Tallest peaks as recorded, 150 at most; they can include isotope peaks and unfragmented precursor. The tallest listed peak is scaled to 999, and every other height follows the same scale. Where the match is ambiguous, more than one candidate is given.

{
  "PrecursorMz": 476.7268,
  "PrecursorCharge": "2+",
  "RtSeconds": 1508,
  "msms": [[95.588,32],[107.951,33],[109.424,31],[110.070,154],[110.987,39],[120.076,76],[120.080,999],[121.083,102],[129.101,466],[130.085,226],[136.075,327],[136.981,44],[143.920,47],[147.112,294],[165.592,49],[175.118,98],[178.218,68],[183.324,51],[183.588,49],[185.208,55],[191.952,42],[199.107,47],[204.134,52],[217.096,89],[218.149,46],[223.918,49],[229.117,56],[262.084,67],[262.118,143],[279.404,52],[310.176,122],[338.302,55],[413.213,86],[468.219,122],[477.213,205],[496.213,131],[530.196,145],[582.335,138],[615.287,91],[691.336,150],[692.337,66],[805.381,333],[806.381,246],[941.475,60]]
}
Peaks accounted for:
- 120.080: immonium F
- 129.101: y1-H2O
- 805.381: y6
- 136.075: immonium Y
- 147.112: y1
- 806.381: y6 M+1
- 130.085: y1-NH3
- 110.070: immonium H
- 691.336: y5
- 530.196: b4
- 262.118: b2
- 496.213: internal NH(+15.99)DI
- 468.219: parent-NH3++
- 310.176: y2
- 121.083: immonium F M+1
- 692.337: y5 M+1
- 229.117: internal DI
Proposed peptide: FNH(+15.99)DIYK, probability 0.75; anything else, probability 0.25
Observed mass: 951.439 Da

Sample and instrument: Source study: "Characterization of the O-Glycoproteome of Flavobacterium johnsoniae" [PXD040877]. Taxonomy: Flavobacterium johnsoniae UW101. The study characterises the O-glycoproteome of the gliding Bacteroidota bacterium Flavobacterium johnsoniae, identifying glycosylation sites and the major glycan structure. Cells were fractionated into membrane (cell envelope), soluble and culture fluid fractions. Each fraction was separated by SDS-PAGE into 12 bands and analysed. Sample details: strain: UW101; material: soluble fraction; extract: SDS-PAGE gel bands, trypsin digest. The digesting enzyme was trypsin. MS instrument: Orbitrap Fusion Lumos.